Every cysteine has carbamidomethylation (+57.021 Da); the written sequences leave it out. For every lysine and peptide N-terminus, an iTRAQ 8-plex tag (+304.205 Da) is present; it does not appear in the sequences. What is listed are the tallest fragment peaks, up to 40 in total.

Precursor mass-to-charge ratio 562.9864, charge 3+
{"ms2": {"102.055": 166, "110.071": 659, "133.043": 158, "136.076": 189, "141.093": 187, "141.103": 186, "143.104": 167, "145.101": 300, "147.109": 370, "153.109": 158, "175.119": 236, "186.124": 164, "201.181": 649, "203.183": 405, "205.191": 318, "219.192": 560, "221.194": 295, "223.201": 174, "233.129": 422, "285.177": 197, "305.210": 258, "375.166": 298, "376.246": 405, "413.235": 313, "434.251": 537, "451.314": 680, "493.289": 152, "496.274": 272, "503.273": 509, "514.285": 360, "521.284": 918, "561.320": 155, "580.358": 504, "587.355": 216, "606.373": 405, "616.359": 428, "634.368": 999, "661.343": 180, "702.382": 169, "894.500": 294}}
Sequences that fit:
  ESLPYNVEK - 0.99
Mods: only the fixed ones
Theoretical neutral mass: 1685.9450 Da
Precursor error: -4.5 ppm
Explained intensity: 43%
Neutral mass: 1685.937 Da
Order not shown by the fragments: P4-V7
Assigned peaks: 451.314 [y1] | 580.358 [y2] | 434.251 [b1] | 521.284 [b2] | 634.368 [b3] | 503.273 [b2-H2O] | 616.359 [b3-H2O] | 493.289 [a2] | 606.373 [a3] | 375.166 [int(PYN)] | 102.055 [imm. E] | 136.076 [imm. Y] | 305.210 [cleaved tag]

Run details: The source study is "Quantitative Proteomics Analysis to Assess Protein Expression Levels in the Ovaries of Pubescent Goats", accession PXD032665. This sample is of Capra hircus origin. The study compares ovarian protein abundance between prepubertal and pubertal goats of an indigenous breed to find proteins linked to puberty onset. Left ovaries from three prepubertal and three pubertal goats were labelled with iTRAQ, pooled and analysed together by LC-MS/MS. Protein digestion was performed with trypsin. The mass spectrometer used for acquisition was Q Exactive HF.